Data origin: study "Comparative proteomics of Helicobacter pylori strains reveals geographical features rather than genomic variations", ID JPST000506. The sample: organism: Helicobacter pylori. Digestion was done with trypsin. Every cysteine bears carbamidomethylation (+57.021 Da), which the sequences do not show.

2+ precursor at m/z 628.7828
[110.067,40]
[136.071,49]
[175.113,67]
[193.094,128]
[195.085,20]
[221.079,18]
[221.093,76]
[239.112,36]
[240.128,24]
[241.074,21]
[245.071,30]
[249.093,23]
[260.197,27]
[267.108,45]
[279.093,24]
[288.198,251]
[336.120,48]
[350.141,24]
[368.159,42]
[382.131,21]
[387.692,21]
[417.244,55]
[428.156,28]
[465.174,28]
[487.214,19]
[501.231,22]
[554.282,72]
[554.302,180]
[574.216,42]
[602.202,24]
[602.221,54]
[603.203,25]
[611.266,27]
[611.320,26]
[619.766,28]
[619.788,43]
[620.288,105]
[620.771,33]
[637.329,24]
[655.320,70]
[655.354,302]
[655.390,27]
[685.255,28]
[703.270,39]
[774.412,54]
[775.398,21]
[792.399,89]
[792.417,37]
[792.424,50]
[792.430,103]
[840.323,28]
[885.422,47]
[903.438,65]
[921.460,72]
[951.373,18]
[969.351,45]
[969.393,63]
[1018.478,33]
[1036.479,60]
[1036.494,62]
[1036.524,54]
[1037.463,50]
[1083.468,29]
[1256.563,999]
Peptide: GYDEHTHELR
Probability correct: 99%
Formula: C53H77N17O19; Calculated monoisotopic mass: 1255.5582 Da; Precursor mass error: -5.7 ppm; Explained intensity: 62%; Cleavages seen: 7 of 9; Neutral mass: 1255.551 Da; Order taken from the database: G1-Y2, L9-R10
What each peak is:
[110.067,40] [?]
[136.071,49] [?]
[175.113,67] [?]
[193.094,128] [a2+]
[195.085,20] [?]
[221.079,18] [?]
[221.093,76] [b2+]
[239.112,36] [?]
[240.128,24] [?]
[241.074,21] [?]
[245.071,30] [?]
[249.093,23] [?]
[260.197,27] [?]
[267.108,45] [?]
[279.093,24] [?]
[288.198,251] [y2+]
[336.120,48] [b3+]
[350.141,24] [?]
[368.159,42] [int. EHT]
[382.131,21] [?]
[387.692,21] [?]
[417.244,55] [y3+]
[428.156,28] [?]
[465.174,28] [?]
[487.214,19] [?]
[501.231,22] [?]
[554.282,72] [?]
[554.302,180] [y4+]
[574.216,42] [?]
[602.202,24] [?]
[602.221,54] [b5+]
[603.203,25] [?]
[611.266,27] [?]
[611.320,26] [?]
[619.766,28] [?]
[619.788,43] [precursor-H2O++]
[620.288,105] [?]
[620.771,33] [?]
[637.329,24] [?]
[655.320,70] [?]
[655.354,302] [y5+]
[655.390,27] [?]
[685.255,28] [b6-H2O+]
[703.270,39] [b6+]
[774.412,54] [y6-H2O+]
[775.398,21] [y6-NH3+]
[792.399,89] [?]
[792.417,37] [y6+]
[792.424,50] [?]
[792.430,103] [?]
[840.323,28] [b7+]
[885.422,47] [?]
[903.438,65] [y7-H2O+]
[921.460,72] [y7+]
[951.373,18] [b8-H2O+]
[969.351,45] [b8+]
[969.393,63] [?]
[1018.478,33] [y8-H2O+]
[1036.479,60] [y8+]
[1036.494,62] [?]
[1036.524,54] [?]
[1037.463,50] [?]
[1083.468,29] [?]
[1256.563,999] [precursor+]